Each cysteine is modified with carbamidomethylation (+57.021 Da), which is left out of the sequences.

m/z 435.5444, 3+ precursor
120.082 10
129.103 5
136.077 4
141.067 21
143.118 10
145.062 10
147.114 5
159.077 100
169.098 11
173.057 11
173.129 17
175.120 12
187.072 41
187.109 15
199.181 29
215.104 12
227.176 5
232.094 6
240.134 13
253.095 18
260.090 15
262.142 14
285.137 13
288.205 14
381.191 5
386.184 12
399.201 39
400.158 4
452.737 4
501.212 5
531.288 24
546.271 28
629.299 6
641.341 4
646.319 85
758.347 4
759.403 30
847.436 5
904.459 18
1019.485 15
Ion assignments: 147.114 = y1+, 262.142 = y2+, 399.201 = y3+, 546.271 = y4+, 847.436 = y7+, 904.459 = y8+, 452.737 = y8++, 1019.485 = y9+, 187.072 = b2+, 129.103 = y1-H2O+, 381.191 = y3-H2O+, 159.077 = a2+, 145.062 = GS internal, 173.057 = DG internal, 187.109 = VD-CO internal, 215.104 = VD internal, 253.095 = HD internal, 260.090 = DGS internal, 285.137 = FH internal, 386.184 = TFH internal, 501.212 = TFHD internal, 120.082 = Imm-F
Best candidate: DAVDGSITFHDK 99%
Calculated mass: 1303.6044 Da
Matched intensity: 57%
Bond coverage: 8 of 11
Residues whose order the peaks leave open: D1-A2, S6-T8

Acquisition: Sample source (organism): Arabidopsis thaliana. The sample: strain: Col-0; genotype: wild type; material: seedlings (cotyledons); treatment: lincomycin; time: 6 days after sowing; extract: soluble protein fraction. The protease here was trypsin. What were the spectra measured on? Q Exactive.